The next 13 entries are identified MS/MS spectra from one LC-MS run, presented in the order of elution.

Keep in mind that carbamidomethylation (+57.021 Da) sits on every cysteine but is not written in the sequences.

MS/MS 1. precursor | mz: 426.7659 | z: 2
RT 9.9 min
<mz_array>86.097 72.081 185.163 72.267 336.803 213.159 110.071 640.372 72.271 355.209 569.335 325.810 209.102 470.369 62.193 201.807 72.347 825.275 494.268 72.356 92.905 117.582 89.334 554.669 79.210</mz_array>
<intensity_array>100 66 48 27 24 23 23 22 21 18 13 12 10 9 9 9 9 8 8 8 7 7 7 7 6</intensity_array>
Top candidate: VLATIHAK [strong, 90%]
Precursor error: -6.6 ppm
Residues whose order the peaks leave open: V1-L2, T4-I5, H6-K8
Marked peaks: immonium L/I (86.097); immonium V (72.081); a_2 (185.163); b_2 (213.159); immonium H (110.071); y_6 (640.372); y_3 (355.209); y_5 (569.335); int HA (209.102)

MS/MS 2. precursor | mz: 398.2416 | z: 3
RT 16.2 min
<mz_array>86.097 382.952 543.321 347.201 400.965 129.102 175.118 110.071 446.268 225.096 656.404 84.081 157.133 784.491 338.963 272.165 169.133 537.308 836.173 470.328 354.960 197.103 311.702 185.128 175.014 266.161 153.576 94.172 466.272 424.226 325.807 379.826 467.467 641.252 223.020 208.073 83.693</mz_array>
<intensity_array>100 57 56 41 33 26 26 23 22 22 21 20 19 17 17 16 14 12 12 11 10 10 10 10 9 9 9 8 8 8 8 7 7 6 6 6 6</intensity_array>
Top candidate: LASHKLPVATR [very strong, 99%]
Precursor error: -4.9 ppm
Residues whose order the peaks leave open: L1-A2, S3-H4, A9-T10
Marked peaks: immonium L/I (86.097); y_5 (543.321); y_3 (347.201); y_1 (175.118); immonium H (110.071); y_4 (446.268); int SH (225.096); y_6 (656.404); immonium K-NH3 (84.081); a_2 (157.133); y_7 (784.491); y_5²⁺ (272.165); b_5 (537.308); int SH-CO (197.103); b_2 (185.128); int HK (266.161); int SHKL (466.272); int ASHK (424.226)

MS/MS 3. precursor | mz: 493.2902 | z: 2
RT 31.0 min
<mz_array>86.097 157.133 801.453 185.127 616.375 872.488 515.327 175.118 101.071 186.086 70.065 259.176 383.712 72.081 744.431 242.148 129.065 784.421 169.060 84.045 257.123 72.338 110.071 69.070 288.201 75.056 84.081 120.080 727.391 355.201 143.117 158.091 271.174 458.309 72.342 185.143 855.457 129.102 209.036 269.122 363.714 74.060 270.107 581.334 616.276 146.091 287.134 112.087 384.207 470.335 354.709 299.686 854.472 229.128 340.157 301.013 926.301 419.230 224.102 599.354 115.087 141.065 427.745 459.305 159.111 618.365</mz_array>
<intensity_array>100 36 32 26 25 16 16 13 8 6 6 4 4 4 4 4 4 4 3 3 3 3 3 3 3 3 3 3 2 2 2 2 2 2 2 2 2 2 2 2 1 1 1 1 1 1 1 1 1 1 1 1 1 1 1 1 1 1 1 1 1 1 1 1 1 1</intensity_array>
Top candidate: IAGQTGGLLR [very strong, 99%]
Precursor error: -5.9 ppm
Residues whose order the peaks leave open: G7-L8
Marked peaks: immonium L/I (86.097); a_2 (157.133); y_8 (801.453); b_2 (185.127); y_6 (616.375); y_9 (872.488); y_5 (515.327); y_1 (175.118); immonium Q (101.071); int GQ (186.086); y_7 (744.431); b_3 (242.148); int AG (129.065); y_8-NH3 (784.421); immonium Q-NH3 (84.045); int AGQ (257.123); y_2 (288.201); y_1-NH3 (158.091); y_2-NH3 (271.174); y_4 (458.309); y_9-NH3 (855.457); int GQT-H2O (269.122); y_7-H2O²⁺ (363.714); immonium T (74.060); int GQT (287.134); immonium R-NH3 (112.087); y_6-H2O²⁺ (299.686); y_9-H2O (854.472); y_9-H2O²⁺ (427.745)

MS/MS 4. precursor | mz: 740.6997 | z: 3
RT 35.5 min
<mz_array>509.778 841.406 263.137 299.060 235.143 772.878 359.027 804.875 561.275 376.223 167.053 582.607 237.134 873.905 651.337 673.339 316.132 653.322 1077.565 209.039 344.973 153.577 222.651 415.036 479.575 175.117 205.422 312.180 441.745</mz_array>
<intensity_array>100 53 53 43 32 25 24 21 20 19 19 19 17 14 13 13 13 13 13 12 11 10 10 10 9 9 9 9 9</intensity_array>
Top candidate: YVIVHAEGM[Oxidation]ADHPRPELGGR [strong, 90%]
Precursor error: -6.0 ppm
Residues whose order the peaks leave open: Y1-V2, V4-H5, A6-D11, H12-G19
Marked peaks: y_9²⁺ (509.778); b_2 (263.137); a_2 (235.143); y_15-CH4SO²⁺ (772.878); y_15²⁺ (804.875); b_3 (376.223); y_18³⁺ (653.322); y_1 (175.117)

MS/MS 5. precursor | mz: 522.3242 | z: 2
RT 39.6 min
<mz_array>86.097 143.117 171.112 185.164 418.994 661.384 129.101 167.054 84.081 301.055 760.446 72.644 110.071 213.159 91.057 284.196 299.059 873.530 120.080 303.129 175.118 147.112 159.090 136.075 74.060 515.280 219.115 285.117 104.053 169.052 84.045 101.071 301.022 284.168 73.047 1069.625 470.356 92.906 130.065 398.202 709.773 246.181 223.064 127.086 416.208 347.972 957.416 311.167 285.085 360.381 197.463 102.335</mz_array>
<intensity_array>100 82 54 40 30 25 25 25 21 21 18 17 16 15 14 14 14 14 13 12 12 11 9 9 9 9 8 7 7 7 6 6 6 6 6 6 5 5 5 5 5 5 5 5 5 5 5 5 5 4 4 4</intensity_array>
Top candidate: AVLVSNTLVK [very strong, 99%]
Precursor error: -4.6 ppm
Residues whose order the peaks leave open: A1-V2, S5-L8
Marked peaks: immonium L/I (86.097); a_2 (143.117); b_2 (171.112); int VL-CO (185.164); y_6 (661.384); y_1-H2O (129.101); immonium K-NH3 (84.081); y_7 (760.446); int VL (213.159); b_3 (284.196); y_8 (873.530); int SNT (303.129); y_1 (147.112); immonium T (74.060); int SNT-H2O (285.117); y_2 (246.181); int SNTL (416.208)

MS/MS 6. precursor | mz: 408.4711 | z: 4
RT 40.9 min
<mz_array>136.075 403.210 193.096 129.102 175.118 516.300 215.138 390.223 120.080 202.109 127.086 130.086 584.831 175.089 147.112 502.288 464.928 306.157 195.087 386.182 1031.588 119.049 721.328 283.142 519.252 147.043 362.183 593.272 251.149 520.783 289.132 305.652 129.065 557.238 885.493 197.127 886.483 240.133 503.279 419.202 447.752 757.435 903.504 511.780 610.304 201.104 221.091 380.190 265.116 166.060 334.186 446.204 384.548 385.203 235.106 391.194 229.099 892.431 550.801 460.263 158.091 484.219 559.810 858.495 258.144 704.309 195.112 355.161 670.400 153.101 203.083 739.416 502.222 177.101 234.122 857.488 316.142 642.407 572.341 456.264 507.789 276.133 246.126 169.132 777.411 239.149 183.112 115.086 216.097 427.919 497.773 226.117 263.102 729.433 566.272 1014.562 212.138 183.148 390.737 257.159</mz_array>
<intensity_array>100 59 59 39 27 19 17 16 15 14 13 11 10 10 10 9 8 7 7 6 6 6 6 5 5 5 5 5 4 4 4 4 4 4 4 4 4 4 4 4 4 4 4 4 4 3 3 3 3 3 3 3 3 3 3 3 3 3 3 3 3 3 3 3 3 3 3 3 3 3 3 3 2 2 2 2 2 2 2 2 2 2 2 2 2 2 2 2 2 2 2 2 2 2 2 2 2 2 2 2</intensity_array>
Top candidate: GYEIHGFVRPISQK [strong, 90%]
Precursor error: -4.5 ppm
Residues whose order the peaks leave open: G1-Y2, G6-R9, P10-Q13
Marked peaks: immonium Y (136.075); a_2 (193.096); y_1-H2O (129.102); y_9²⁺ (516.300); y_10³⁺ (390.223); immonium F (120.080); y_1-NH3 (130.086); y_10²⁺ (584.831); y_1 (147.112); y_9 (1031.588); int EIH-H2O (362.183); b_2 (221.091); int EIH (380.190); int GFVR (460.263); y_2-NH3 (258.144); b_2-H2O (203.083); y_5 (572.341); y_9-NH3²⁺ (507.789); y_11³⁺ (427.919); y_9-NH3 (1014.562); y_2-H2O (257.159)
Another precursor seems to contribute: AMKDFQVPMR/3 at m/z 408.21, with y_1 (175.118); y_2 (306.157); y_3 (403.210); b_4 (446.204); b_5 (593.272); b_6 (721.328); y_7 (892.431)

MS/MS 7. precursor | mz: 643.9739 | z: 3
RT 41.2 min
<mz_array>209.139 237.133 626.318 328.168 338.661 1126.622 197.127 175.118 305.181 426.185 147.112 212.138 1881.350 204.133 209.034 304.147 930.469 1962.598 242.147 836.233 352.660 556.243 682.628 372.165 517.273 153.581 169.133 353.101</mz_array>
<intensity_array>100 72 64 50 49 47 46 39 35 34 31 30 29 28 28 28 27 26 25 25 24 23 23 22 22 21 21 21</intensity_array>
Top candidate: EDSRPHELM[Oxidation]LCLQTGK [strong, 90%]
Precursor error: -4.4 ppm
Residues whose order the peaks leave open: E1-E7, L8-M9, L10-Q13
Marked peaks: y_3 (305.181); b_7²⁺ (426.185); y_1 (147.112); y_2 (204.133); b_6-H2O²⁺ (352.660); b_9²⁺ (556.243)

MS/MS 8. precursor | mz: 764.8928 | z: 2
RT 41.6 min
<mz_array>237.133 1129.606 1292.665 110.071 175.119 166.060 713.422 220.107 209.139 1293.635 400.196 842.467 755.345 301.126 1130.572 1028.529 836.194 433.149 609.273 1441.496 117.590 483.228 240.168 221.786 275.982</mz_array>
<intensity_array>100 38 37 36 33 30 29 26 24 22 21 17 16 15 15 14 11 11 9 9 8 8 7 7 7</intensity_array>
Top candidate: VHYTWEPAELKR [strong, 90%]
Precursor error: -8.1 ppm
Residues whose order the peaks leave open: V1-H2, T4-W5, P7-K11
Marked peaks: b_2 (237.133); y_9 (1129.606); y_10 (1292.665); immonium H (110.071); y_1 (175.119); y_6 (713.422); a_2 (209.139); b_3 (400.196); y_7 (842.467); int HY (301.126); b_4-H2O (483.228)

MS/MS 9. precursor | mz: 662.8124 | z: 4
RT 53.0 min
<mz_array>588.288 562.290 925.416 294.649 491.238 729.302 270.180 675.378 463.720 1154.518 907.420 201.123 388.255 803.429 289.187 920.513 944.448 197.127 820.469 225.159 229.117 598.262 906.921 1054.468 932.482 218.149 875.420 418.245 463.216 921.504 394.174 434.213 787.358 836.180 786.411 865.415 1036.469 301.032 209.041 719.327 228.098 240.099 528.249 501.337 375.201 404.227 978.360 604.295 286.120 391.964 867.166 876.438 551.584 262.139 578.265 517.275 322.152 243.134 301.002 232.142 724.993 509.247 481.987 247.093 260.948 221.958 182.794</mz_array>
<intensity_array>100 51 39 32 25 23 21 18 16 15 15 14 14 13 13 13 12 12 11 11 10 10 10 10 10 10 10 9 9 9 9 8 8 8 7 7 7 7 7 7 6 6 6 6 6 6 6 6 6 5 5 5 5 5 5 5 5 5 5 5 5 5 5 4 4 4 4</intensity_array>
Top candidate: AAM[Oxidation]QQLPAEHHVEDVGTVMPGMAGR [strong, 85%]
Precursor error: -3.8 ppm
Residues whose order the peaks leave open: A1-D14, V15-G16, T17-V18, M22-A23, G24-R25
Marked peaks: y_6 (588.288); y_6²⁺ (294.649); y_5 (491.238); b_17-NH3²⁺ (907.420); b_17-H2O²⁺ (906.921); y_4 (434.213); b_14²⁺ (787.358); b_16²⁺ (865.415); y_7 (719.327); int MPG (286.120); y_2 (232.142)
Another precursor seems to contribute: AVVEPVMGFCSK/2 at m/z 662.32, with b_3 (270.180); y_3 (394.174); y_5 (598.262); y_6 (729.302); y_9 (1054.468)

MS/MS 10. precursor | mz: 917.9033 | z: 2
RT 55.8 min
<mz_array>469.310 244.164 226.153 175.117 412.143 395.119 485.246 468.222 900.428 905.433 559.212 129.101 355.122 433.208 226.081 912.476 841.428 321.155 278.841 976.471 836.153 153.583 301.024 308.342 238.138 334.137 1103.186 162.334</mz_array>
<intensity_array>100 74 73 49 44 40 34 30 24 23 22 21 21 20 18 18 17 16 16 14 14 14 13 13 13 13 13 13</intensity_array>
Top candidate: [Gln->pyro-Glu]-QNEGFNWASM[Oxidation]SDPKPK [very strong, 99%]
Precursor error: -3.9 ppm
Residues whose order the peaks leave open: Q1-N2, N6-W7, S9-D12, P13-K14, P15-K16
Marked peaks: y_4 (469.310); y_2 (244.164); y_2-H2O (226.153); b_4 (412.143); b_4-NH3 (395.119); y_8 (905.433); b_5 (559.212); y_1-H2O (129.101); b_3 (355.122); b_2 (226.081); y_9-CH4SO (912.476); y_9 (976.471); int EGF (334.137)

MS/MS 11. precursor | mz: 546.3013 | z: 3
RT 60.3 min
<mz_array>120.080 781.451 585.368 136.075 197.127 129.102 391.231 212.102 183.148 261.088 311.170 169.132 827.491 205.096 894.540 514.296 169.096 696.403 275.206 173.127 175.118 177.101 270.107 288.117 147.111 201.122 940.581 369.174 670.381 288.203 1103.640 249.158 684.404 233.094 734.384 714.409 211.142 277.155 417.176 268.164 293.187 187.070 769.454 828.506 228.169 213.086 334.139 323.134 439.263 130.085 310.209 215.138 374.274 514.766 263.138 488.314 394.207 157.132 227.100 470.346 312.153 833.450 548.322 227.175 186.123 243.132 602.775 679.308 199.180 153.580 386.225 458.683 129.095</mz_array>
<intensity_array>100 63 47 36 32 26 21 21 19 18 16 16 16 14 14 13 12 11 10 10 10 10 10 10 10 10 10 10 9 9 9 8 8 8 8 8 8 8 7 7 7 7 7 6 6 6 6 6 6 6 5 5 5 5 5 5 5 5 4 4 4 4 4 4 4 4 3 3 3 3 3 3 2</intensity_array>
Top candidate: FGETVYLLEPNVKK [very strong, 99%]
Precursor error: -3.1 ppm
Residues whose order the peaks leave open: F1-G2, T4-V5
Marked peaks: immonium F (120.080); y_5 (585.368); immonium Y (136.075); y_1-H2O (129.102); int PNV (311.170); y_7 (827.491); b_2 (205.096); y_6-H2O (696.403); y_2 (275.206); a_2 (177.101); int GET-H2O (270.107); int GET (288.117); y_1 (147.111); y_8 (940.581); y_9 (1103.640); y_6 (714.409); b_4-H2O (417.176); y_5²⁺ (293.187); b_3 (334.139); int PNVK (439.263); y_1-NH3 (130.085); y_3 (374.274); y_4 (488.314); b_6-H2O (679.308)
Another precursor seems to contribute: VPLPAVPEIR/2 at m/z 545.83, with y_1 (175.118); b_2 (197.127); y_2 (288.203); b_3 (310.209); y_4 (514.296); y_6 (684.404); y_7 (781.451); y_8 (894.540)

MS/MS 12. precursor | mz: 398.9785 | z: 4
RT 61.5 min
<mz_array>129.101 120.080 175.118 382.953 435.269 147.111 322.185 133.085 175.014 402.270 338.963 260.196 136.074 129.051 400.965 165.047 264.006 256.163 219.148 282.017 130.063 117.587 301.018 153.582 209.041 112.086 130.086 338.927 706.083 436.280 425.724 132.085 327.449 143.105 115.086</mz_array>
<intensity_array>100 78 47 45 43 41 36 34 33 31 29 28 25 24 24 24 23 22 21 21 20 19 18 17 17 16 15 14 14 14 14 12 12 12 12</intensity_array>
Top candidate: VKVDGHVDEVLAALK [strong, 90%]
Precursor error: -5.3 ppm
Residues whose order the peaks leave open: V1-D8, E9-L11
Marked peaks: y_1-H2O (129.101); y_1 (147.111); y_4 (402.270); y_2 (260.196); y_1-NH3 (130.086); b_8²⁺ (425.724)

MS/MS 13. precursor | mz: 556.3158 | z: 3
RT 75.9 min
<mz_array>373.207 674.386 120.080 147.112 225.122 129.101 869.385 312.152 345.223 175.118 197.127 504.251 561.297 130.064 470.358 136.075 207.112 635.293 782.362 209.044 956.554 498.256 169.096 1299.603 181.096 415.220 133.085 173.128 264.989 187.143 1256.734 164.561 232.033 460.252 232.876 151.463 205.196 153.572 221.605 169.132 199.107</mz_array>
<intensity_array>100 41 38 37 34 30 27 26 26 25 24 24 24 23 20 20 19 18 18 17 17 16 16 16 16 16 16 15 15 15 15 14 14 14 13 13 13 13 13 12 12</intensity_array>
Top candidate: LTPVVSDPALLTDVAR [strong, 90%]
Precursor error: -2.7 ppm
Residues whose order the peaks leave open: L1-L10, V14-A15
Marked peaks: y_6 (674.386); y_3 (345.223); y_1 (175.118); b_2-H2O (197.127); y_5 (561.297); a_2 (187.143); y_4 (460.252)

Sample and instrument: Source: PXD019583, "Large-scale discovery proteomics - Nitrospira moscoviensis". Organism of origin: Nitrospira moscoviensis. The sample: run type: fraction series; strain: M-1; genome: NZ_CP011801.1; material: cells; medium: NOB mineral salts medium with nitrite; setting: membrane bioreactor, steady state; extract: soluble protein fraction, high pH reversed-phase fractionated; fraction: high pH fraction 5. Cleaved with trypsin. The measurements were made on Q Exactive.